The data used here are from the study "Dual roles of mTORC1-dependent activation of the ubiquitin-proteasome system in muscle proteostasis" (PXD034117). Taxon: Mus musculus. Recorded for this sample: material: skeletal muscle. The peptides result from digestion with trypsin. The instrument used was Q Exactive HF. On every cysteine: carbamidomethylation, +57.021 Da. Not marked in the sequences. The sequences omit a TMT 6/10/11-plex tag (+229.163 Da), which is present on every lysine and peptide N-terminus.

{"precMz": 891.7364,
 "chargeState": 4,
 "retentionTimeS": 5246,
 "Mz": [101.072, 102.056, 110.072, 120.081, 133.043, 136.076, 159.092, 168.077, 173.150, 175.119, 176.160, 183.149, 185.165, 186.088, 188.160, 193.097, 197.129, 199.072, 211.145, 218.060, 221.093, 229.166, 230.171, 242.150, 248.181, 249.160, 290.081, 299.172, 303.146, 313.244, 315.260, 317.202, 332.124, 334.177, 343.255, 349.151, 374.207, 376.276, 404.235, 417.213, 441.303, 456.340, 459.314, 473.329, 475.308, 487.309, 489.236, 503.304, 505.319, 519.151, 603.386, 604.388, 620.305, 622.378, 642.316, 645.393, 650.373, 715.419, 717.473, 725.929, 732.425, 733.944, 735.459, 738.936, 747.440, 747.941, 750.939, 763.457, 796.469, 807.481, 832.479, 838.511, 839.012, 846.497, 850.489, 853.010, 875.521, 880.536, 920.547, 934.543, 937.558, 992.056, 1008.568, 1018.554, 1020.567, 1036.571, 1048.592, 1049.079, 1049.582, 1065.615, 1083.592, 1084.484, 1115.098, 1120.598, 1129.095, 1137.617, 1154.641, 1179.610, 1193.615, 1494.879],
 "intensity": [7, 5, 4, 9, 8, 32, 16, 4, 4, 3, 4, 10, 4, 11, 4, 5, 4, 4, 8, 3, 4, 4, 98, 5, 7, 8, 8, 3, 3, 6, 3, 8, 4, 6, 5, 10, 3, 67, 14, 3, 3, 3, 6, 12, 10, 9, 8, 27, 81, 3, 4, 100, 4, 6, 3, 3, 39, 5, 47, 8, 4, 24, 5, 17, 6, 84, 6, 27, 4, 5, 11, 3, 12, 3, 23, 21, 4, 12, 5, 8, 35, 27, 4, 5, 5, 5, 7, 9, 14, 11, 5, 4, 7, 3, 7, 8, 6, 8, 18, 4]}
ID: SSVFLSWTKPIYDGGCEIQGYIVEK (99%)
Mods: only the fixed ones
Elemental formula: C156[13C]12H258N33[15N]3O46S
Theoretical neutral mass: 3562.8990 Da
Intensity explained: 82%
Cleavages seen: 24 of 24
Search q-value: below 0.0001
Precursor neutral mass: 3562.916 Da
Order not shown by the fragments: none
Assignments: 101.072 -> imm Q, 102.056 -> imm E, 120.081 -> imm F, 133.043 -> imm C(cam), 136.076 -> imm Y, 159.092 -> imm W, 183.149 -> int. PI-28, 186.088 -> int. QG, 193.097 -> int. GY-28, 211.145 -> int. PI, 218.060 -> int. GC, 221.093 -> int. GY, 230.171 -> tag ion, 242.150 -> int. IQ, 290.081 -> int. CE, 299.172 -> int. IQG, 317.202 -> b(1), 334.177 -> int. SVF, 349.151 -> int. QGY, 374.207 -> int. PIY, 376.276 -> y(1), 404.235 -> b(2), 441.303 -> int. TK-18, 459.314 -> int. TK, 475.308 -> a(3), 487.309 -> y(2)-18, 489.236 -> int. PIYD, 503.304 -> b(3), 505.319 -> y(2), 604.388 -> y(3), 622.378 -> a(4), 645.393 -> int. WTK, 650.373 -> b(4), 717.473 -> y(4), 732.425 -> int. SWTK, 735.459 -> a(5), 738.936 -> b(9)-18(2+), 747.941 -> b(9)(2+), 763.457 -> b(5), 796.469 -> b(10)(2+), 832.479 -> b(6)-18, 850.489 -> b(6), 853.010 -> b(11)(2+), 880.536 -> y(5), 934.543 -> b(12)(2+), 937.558 -> y(6), 992.056 -> b(13)(2+), 1008.568 -> a(7), 1018.554 -> b(7)-18, 1020.567 -> b(14)(2+), 1036.571 -> b(7), 1048.592 -> y(7)-17, 1049.079 -> b(15)(2+), 1049.582 -> b(15)(2+) isotope, 1065.615 -> y(7), 1129.095 -> b(16)(2+), 1137.617 -> b(8), 1193.615 -> b(17)(2+), 1494.879 -> b(9)